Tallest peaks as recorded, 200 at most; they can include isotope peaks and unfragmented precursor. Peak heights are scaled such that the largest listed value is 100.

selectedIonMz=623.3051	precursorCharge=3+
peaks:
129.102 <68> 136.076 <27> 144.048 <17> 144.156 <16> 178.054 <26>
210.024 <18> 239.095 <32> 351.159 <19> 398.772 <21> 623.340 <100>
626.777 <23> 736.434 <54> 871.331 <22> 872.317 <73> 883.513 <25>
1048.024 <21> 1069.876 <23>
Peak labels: 736.43 y6 | 883.51 y7 +F | 872.32 b8 | 129.10 y1-H2O
Suggested sequence: TDM[+15.9949]NHAGEIFSFNLKK - 0.60
Observed mass: 1866.893 Da

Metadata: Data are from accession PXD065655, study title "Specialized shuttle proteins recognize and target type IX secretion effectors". Sample from Flavobacterium johnsoniae. Recorded for this sample: strain: CJ1827 (streptomycin-resistant derivative of ATCC 17061); material: cell lysate; medium: Casitone Yeast Extract (CYE); extract: anti-GFP co-immunoprecipitation after DSSO cross-linking. Proteins were digested with trypsin. Instrument: Q Exactive Plus. Processing: isotope clusters collapsed and converted to charge 1; other peaks left as measured.